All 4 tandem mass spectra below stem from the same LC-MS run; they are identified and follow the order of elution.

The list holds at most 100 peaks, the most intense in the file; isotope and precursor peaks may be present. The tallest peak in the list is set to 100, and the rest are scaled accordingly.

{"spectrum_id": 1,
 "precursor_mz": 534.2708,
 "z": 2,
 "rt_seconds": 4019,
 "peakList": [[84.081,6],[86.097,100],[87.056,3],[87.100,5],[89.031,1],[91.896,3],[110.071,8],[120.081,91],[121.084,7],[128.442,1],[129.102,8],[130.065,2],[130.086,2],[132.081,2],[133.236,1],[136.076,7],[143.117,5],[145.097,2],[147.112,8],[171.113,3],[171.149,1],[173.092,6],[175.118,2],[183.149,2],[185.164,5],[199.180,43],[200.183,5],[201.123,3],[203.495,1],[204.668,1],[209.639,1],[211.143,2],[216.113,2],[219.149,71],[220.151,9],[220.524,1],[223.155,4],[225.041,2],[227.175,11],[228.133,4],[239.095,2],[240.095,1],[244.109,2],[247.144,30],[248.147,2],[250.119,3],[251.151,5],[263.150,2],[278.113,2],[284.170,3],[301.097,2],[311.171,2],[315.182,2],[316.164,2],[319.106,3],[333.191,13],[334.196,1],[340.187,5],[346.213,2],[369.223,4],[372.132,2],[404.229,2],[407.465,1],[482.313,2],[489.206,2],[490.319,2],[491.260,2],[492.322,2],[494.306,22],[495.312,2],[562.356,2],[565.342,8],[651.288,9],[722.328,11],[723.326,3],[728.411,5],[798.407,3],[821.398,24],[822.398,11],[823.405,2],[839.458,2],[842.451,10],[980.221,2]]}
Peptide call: FVVAC(cam)SAWK, confident, 99%
Calculated monoisotopic mass: 1066.5270 Da; Precursor mass error: +0.1 ppm
Ion assignments: {"84.08": "K-NH3 immonium", "120.08": "F immonium", "121.08": "F immonium M+1", "129.10": "y(1)-H2O", "130.09": "y(1)-NH3", "143.12": "int VA-CO", "147.11": "y(1)", "171.11": "int VA", "219.15": "a(2)", "220.15": "a(2) M+1", "247.14": "b(2)", "248.15": "b(2) M+1", "301.10": "int AC(cam)S-H2O", "315.18": "y(2)-H2O", "316.16": "y(2)-NH3", "319.11": "int AC(cam)S", "333.19": "y(2)", "334.20": "y(2) M+1", "346.21": "b(3)", "404.23": "y(3)", "491.26": "y(4)", "651.29": "y(5)", "722.33": "y(6)", "723.33": "y(6) M+1", "821.40": "y(7)", "822.40": "y(7) M+1", "823.41": "y(7) M+2"}

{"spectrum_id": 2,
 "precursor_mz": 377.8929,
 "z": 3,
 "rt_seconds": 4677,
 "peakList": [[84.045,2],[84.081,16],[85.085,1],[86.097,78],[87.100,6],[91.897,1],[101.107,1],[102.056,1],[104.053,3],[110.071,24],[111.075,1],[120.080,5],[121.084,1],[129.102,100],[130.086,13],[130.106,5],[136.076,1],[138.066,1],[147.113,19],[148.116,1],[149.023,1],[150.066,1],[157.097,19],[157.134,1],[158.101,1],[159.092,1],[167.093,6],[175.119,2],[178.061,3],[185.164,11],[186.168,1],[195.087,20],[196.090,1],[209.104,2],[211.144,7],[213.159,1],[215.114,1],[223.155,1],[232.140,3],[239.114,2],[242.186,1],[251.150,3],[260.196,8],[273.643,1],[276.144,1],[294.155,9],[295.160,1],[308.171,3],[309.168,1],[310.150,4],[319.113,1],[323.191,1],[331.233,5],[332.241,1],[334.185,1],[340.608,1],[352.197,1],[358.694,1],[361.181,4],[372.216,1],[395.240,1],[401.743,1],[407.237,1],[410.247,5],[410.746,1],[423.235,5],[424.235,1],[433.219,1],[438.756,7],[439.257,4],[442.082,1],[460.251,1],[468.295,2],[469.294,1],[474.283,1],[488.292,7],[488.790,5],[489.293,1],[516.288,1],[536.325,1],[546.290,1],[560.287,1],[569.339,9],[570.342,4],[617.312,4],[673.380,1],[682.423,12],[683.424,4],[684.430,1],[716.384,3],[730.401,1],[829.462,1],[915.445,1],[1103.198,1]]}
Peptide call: (carb)-IVGHLTHALK, confident, 99%
Calculated monoisotopic mass: 1130.6560 Da; Precursor mass error: +0.7 ppm
Ion assignments: {"84.08": "K-NH3 immonium", "85.09": "K-NH3 immonium M+1", "86.10": "L/I immonium", "87.10": "L/I immonium M+1", "101.11": "K immonium", "110.07": "H immonium", "111.08": "H immonium M+1", "129.10": "a(1)", "130.09": "y(1)-NH3", "130.11": "a(1) M+1", "147.11": "y(1)", "148.12": "y(1) M+1", "157.10": "b(1)", "158.10": "b(1) M+1", "167.09": "int GH-CO", "195.09": "int GH", "196.09": "int GH M+1", "209.10": "int HA", "223.16": "int HL-CO", "239.11": "int TH", "242.19": "y(2)-H2O", "251.15": "int HL", "260.20": "y(2)", "294.16": "int VGH", "295.16": "int VGH M+1", "308.17": "int GHL", "310.15": "int THA", "331.23": "y(3)", "334.19": "int HLT-H2O", "352.20": "int HLT", "372.22": "precursor-NH3+++", "407.24": "int VGHL", "410.25": "y(7)++", "410.75": "y(7)++ M+1", "423.24": "int LTHA", "424.24": "int LTHA M+1", "438.76": "y(8)++", "439.26": "y(8)++ M+1", "468.30": "y(4)", "469.29": "y(4) M+1", "488.29": "y(9)++", "488.79": "y(9)++ M+1", "489.29": "y(9)++ M+2", "569.34": "y(5)", "570.34": "y(5) M+1", "682.42": "y(6)", "683.42": "y(6) M+1", "684.43": "y(6) M+2"}

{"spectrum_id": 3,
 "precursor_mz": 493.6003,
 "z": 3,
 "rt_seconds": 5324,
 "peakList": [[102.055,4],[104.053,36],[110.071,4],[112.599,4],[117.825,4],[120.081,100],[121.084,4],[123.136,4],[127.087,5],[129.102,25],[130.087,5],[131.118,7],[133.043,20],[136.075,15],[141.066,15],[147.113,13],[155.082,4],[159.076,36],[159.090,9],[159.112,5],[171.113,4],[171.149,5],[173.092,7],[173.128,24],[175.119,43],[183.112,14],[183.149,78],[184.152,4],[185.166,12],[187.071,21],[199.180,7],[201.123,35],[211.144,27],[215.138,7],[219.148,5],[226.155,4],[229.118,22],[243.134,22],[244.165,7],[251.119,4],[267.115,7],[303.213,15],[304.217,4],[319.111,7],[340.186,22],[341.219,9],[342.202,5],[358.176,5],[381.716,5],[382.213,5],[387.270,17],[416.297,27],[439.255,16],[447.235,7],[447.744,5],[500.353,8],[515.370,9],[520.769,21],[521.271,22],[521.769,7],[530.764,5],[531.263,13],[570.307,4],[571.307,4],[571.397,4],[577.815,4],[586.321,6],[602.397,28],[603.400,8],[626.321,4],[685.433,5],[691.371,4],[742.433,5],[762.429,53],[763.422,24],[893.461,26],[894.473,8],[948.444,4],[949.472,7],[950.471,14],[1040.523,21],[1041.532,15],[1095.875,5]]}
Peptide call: PLEVFMC(cam)SVLKR, confident, 99%
Calculated monoisotopic mass: 1477.7785 Da; Precursor mass error: +0.4 ppm
Ion assignments: {"102.06": "E immonium", "104.05": "M immonium", "120.08": "F immonium", "121.08": "F immonium M+1", "133.04": "C(cam) immonium", "175.12": "y(1)", "183.15": "a(2)", "184.15": "a(2) M+1", "201.12": "int EV-CO", "211.14": "b(2)", "215.14": "int LE-CO", "229.12": "int EV", "243.13": "int LE", "303.21": "y(2)", "304.22": "y(2) M+1", "340.19": "b(3)", "342.20": "int LEV", "381.72": "y(6)++", "416.30": "y(3)", "439.26": "b(4)", "447.24": "y(7)++", "515.37": "y(4)", "520.77": "y(8)++", "521.27": "y(8)++ M+1", "521.77": "y(8)++ M+2", "570.31": "y(9)++", "586.32": "b(5)", "602.40": "y(5)", "603.40": "y(5) M+1", "626.32": "y(10)-NH3++", "691.37": "y(11)++", "762.43": "y(6)", "893.46": "y(7)", "1040.52": "y(8)", "1041.53": "y(8) M+1"}

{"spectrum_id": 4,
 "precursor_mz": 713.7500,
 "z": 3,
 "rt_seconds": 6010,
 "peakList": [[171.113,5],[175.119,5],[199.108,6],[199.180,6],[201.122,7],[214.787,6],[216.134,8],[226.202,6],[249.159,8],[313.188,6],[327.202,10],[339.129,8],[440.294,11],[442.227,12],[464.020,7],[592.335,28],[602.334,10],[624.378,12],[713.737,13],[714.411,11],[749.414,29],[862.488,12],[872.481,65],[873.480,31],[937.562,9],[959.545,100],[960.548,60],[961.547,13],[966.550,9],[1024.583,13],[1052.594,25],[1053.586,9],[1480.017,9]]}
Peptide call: GLLRPSPPFSKPLFWAGLR, probable, 90%
Calculated monoisotopic mass: 2138.2153 Da; Precursor mass error: +6.0 ppm
Ion assignments: {"171.11": "b(2)", "175.12": "y(1)", "216.13": "int SK", "313.19": "int SKP", "440.29": "b(4)", "602.33": "y(5)", "624.38": "b(6)", "749.41": "y(6)", "862.49": "y(7)", "959.55": "y(8)", "960.55": "y(8) M+1", "961.55": "y(8) M+2", "1052.59": "b(10)"}

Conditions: The biological source of the sample is Homo sapiens. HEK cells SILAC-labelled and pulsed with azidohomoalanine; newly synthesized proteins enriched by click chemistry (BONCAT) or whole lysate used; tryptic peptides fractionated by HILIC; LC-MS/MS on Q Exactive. Experimental condition: material: cultured cells; fraction: HILIC fraction 10. Enzyme used for proteolysis: trypsin. The spectra were recorded with HCD fragmentation.